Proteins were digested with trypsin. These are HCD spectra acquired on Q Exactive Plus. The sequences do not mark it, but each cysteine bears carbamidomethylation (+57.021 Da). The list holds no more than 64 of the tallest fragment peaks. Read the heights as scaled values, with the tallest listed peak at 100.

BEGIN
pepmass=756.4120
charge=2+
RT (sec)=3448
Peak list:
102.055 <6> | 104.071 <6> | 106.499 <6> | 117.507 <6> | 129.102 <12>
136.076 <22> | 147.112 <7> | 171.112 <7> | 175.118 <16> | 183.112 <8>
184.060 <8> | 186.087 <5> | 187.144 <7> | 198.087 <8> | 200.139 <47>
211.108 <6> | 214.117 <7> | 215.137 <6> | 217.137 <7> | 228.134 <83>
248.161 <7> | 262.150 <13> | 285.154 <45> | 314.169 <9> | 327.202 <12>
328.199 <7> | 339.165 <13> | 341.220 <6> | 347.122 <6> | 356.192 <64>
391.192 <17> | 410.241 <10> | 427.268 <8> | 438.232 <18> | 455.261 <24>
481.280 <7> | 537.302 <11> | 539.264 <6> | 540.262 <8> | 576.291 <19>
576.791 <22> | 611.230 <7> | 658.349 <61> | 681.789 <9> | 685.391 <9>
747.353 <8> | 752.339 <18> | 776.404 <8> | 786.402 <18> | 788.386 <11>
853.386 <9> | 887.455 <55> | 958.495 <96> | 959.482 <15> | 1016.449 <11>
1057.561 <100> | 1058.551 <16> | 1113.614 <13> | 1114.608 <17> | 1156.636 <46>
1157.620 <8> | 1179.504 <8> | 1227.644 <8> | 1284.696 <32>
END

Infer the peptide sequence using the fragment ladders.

Precursor (2+) at m/z 756.4120: neutral mass 1510.809 Da.

y series, C-terminal residue first, counted from water plus a proton (19.018):
y1 175.118: +156.100 = R
y2 262.150: +87.032 = S
y3 391.192: +129.042 = E
y(n) 658.349: +267.157 = an unread stretch
y(n) 786.402: +128.053 = Q
y(n) 887.455: +101.053 = T
y(n) 958.495: +71.040 = A
y(n) 1057.561: +99.066 = V
y(n) 1156.636: +99.075 = V
y(n) 1284.696: +128.060 = a gap consistent with Q, or A + G
Subtract the last y ion from the whole peptide (MH+): 227.12 = a gap consistent with A + R, or L/I + N, or Q + V

b ladder as read from the N-terminus, with a proton (1.007) as the base:
b2 228.134: +227.127 = a gap consistent with A + R, or L/I + N, or Q + V
b3 285.154: +57.020 = G
b4 356.192: +71.038 = A
b5 455.261: +99.069 = V

So far the sequence reads [gap 227.127]GAVVATQ[gap 267.157]ESR, with masses in place of the unread parts.

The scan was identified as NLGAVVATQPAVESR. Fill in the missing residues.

The gap of 227.127 is NL, calculated 227.127.
The gap of 267.157 is PAV, calculated 267.158.
The peptide's calculated mass is 1510.810 Da.

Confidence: 99%
Fragment assignments: 102.06 imm(E), 171.11 LG internal, 175.12 y1, 200.14 a2, 211.11 b2-NH3, 228.13 b2, 262.15 y2, 285.15 b3, 327.20 GAVV internal, 328.20 a4, 339.17 b4-NH3, 341.22 LGAV internal, 356.19 b4, 391.19 y3, 427.27 a5, 438.23 b5-NH3, 455.26 b5, 537.30 b6-NH3, 658.35 y6, 786.40 y7, 887.46 y8, 958.50 y9, 1057.56 y10, 1156.64 y11, 1284.70 y13